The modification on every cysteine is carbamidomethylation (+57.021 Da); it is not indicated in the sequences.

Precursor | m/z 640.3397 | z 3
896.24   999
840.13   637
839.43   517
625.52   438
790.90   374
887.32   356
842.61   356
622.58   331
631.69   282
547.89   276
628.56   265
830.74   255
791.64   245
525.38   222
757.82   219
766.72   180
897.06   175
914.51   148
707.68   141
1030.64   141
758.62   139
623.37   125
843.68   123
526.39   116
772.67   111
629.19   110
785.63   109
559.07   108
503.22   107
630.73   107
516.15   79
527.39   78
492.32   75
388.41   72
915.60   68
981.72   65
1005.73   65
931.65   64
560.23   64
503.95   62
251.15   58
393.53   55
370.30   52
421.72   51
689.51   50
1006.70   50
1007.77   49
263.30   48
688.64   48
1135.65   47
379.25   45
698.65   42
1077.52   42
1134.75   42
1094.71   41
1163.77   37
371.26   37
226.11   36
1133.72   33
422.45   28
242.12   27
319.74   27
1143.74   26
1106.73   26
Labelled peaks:
263.30  y4++
319.74  y5++
393.53  y6++
503.22  y8++
525.38  y4
559.07  b10-H2O++
707.68  y12++
766.72  b13++
785.63  y6
830.74  b14++ or y14-H2O++
839.43  y14++
842.61  y7
843.68  y7 isotope
887.32  b15++
896.24  y15++
914.51  b8
915.60  b8 isotope
1005.73  y8
1006.70  y8 isotope
1077.52  b9
1106.73  y9
1134.75  b10
1163.77  y10
Match: KLYTSYGTYGFLHQIK
Estimated confidence: 0.99
Chemical formula: C92H135N21O24
Intensity explained: 43%
Cleavages seen: 12 of 15
Source protein: Signal transduction protein TRAP (traP, Q7A2Q4)
Position in protein: 3-18
Organism: Staphylococcus aureus

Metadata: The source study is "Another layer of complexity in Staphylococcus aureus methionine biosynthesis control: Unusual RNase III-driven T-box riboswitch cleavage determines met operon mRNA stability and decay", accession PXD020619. Taxon: Staphylococcus aureus subsp. aureus str. Newman. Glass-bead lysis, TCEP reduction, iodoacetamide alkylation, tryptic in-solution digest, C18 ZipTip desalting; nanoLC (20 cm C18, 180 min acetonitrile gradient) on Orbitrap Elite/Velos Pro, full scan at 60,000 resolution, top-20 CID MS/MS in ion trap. Sample conditions: strain: Newman; material: cells; medium: chemically defined medium without methionine; treatment: methionine addition after methionine deprivation; dose: 10 mM methionine. Proteins were proteolysed with trypsin. Fragments were measured at unit resolution, so match them within 0.5 m/z.